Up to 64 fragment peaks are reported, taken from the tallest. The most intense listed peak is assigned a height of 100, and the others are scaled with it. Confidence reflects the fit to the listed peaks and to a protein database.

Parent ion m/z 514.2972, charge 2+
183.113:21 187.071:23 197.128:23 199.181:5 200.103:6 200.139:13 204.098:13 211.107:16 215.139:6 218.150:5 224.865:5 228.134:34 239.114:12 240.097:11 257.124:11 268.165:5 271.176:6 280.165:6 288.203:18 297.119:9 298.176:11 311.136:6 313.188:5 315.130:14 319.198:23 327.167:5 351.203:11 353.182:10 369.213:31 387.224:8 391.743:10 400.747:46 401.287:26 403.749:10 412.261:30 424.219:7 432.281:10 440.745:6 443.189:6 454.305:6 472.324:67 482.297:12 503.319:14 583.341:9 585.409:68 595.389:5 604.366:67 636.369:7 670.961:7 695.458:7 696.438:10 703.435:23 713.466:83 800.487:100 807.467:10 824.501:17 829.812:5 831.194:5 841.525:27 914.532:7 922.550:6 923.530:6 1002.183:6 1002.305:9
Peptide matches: {"DAQQLAIIR": "confident, 99%"}
PTMs: none
Formula: C44H78N14O14
Error: -2.3 ppm
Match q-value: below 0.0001
Protein's organism: Chlorobaculum tepidum
Stretches of unproven order: D1-A2, I8-R9
Peak labels:
183.113 21 none
187.071 23 b2+
197.128 23 none
199.181 5 none
200.103 6 none
200.139 13 none
204.098 13 none
211.107 16 none
215.139 6 none
218.150 5 none
224.865 5 none
228.134 34 none
239.114 12 none
240.097 11 none
257.124 11 none
268.165 5 none
271.176 6 y2-NH3+
280.165 6 none
288.203 18 y2+
297.119 9 b3-H2O+
298.176 11 none
311.136 6 none
313.188 5 internal QLA
315.130 14 b3+
319.198 23 none
327.167 5 none
351.203 11 none
353.182 10 none
369.213 31 none
387.224 8 none
391.743 10 none
400.747 46 none
401.287 26 y3+
403.749 10 none
412.261 30 none
424.219 7 none
432.281 10 none
440.745 6 none
443.189 6 b4+
454.305 6 none
472.324 67 y4+
482.297 12 none
503.319 14 none
583.341 9 none
585.409 68 y5+
595.389 5 none
604.366 67 none
636.369 7 none
670.961 7 none
695.458 7 none
696.438 10 y6-NH3+
703.435 23 none
713.466 83 y6+
800.487 100 none
807.467 10 none
824.501 17 y7-NH3+
829.812 5 none
831.194 5 none
841.525 27 y7+
914.532 7 none
922.550 6 none
923.530 6 none
1002.183 6 none
1002.305 9 none
Probably mixed in: INPVTAITAK (2+, m/z 514.31): y2+ 218.150, b2+ 228.134, y3+ 319.198, y4+ 432.281, y5+ 503.319, y6+ 604.366, y7+ 703.435, y8+ 800.487, y9+ 914.532

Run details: The material is from Chlorobaculum tepidum TLS. Recorded for this sample: material: whole cell lysate; time: 20 hours post incubation. The peptides result from digestion with trypsin. Fragmentation: HCD.